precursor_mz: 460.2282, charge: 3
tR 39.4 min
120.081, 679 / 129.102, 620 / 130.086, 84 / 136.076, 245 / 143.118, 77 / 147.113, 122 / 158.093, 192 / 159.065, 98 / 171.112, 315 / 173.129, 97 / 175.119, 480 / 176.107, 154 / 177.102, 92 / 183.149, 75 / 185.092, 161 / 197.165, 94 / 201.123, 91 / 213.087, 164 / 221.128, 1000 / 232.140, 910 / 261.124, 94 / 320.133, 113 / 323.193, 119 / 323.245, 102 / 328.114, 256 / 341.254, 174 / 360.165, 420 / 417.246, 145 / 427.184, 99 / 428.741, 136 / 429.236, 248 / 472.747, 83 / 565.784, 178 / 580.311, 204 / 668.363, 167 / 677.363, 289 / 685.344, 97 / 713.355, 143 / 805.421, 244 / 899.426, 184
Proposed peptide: TFADLERQADGR
Certainty: 90%
Formula: C57H91N19O21
Precursor mass error: -0.7 ppm
Share of listed intensity explained: 39%
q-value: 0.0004
Peaks accounted for: 120.08 = F immonium; 158.09 = y1-NH3; 175.12 = y1; 221.13 = a2; 232.14 = y2; 472.75 = y8++; 565.78 = y10++; 685.34 = y6-NH3

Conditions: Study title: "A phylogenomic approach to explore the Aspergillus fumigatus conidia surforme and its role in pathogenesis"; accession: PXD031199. Experimental condition: material: conidial surface peptides (trypsin shaving); medium: potato dextrose agar. The digesting enzyme was trypsin. Data acquired on Q Exactive HF.